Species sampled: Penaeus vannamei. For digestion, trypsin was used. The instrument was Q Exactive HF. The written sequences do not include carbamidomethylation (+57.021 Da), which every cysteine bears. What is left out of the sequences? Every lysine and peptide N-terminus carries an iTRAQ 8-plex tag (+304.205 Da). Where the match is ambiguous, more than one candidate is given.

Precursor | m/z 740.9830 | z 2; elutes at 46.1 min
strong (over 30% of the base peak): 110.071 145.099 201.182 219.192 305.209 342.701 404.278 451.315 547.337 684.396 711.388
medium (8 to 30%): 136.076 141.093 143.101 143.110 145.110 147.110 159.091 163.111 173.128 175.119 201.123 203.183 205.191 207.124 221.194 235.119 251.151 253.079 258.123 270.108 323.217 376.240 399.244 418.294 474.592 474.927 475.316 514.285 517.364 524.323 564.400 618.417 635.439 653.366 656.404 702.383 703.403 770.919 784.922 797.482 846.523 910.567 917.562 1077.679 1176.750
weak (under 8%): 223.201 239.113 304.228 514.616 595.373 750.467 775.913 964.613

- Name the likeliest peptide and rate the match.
  VLTLDAIK
ID confidence: 0.99

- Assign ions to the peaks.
  - b1, 404.278
- y1, 451.315
- b2, 517.364
- y2, 564.400
- b3, 618.417
- y3, 635.439
- y4, 750.467
- b5, 846.523
- b6, 917.562
- y7, 1077.679